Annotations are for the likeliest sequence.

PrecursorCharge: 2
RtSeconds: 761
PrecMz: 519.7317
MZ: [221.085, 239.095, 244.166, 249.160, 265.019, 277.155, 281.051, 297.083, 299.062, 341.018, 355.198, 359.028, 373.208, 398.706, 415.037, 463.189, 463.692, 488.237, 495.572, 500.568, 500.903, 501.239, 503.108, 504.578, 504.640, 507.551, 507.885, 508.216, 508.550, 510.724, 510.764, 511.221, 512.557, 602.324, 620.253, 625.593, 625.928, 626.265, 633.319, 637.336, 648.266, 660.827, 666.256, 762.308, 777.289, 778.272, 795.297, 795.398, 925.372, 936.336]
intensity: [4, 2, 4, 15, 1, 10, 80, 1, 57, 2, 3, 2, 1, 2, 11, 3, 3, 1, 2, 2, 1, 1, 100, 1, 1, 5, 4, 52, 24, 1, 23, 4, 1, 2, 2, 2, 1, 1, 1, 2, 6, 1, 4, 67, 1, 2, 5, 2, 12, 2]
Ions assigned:
244.166  y2
249.160  a2
277.155  b2
355.198  y3-H2O
373.208  y3
463.189  y7++
463.692  y7++ iso1
488.237  y4
510.724  parent-H2O++
511.221  parent-NH3++
648.266  y5
666.256  b5
762.308  y6
777.289  b6-H2O
778.272  b6-NH3
795.297  b6
925.372  y7
Candidate: IYNC(cam)DEPK
Confidence: very strong, 99%
Formula: C44H67N11O16S
Intensity explained: 26%
Cleavages seen: 6 of 7
Precursor neutral mass: 1037.449 Da
Residues the ladder does not order: P7-K8

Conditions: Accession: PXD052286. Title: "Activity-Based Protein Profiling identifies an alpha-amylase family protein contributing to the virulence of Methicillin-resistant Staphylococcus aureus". This sample is of Staphylococcus aureus origin. Activity-based protein profiling was used to find active retaining glycosidases in methicillin-resistant Staphylococcus aureus as possible drug targets. Live USA300 JE2 cells were labelled with a cocktail of three biotinylated glycosidase probes or with DMSO vehicle, in three biological replicates, and the probe-bound proteins were enriched on streptavidin and identified by LC-MS/MS. Candidate enzymes were then tested by CRISPRi silencing for growth, biofilm formation and virulence. Recorded for this sample: strain: USA300 JE2; material: cells; medium: tryptic soy agar with 100 mM MgCl2; time: 24 h growth; extract: streptavidin enrichment of probe-labelled proteins. Peptides were produced with trypsin as the protease. Data were collected with CID fragmentation on LTQ Orbitrap.